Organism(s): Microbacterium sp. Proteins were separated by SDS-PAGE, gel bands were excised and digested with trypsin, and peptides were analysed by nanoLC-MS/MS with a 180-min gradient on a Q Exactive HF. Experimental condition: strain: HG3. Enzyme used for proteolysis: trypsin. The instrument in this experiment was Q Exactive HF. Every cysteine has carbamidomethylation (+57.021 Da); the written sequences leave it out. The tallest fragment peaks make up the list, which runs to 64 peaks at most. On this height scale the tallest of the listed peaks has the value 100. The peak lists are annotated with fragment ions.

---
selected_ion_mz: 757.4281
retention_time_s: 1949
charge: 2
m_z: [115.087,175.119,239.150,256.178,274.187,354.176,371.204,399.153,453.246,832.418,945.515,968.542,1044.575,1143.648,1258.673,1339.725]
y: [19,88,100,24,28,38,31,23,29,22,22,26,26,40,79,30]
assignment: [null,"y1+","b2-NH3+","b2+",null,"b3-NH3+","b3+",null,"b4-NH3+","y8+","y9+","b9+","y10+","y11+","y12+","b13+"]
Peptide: VRDVVINTAISGNR
Probability: 0.75
Other possibilities: VRDVVLNTAISGNR (0.25)
I/L variants: identical fragment masses.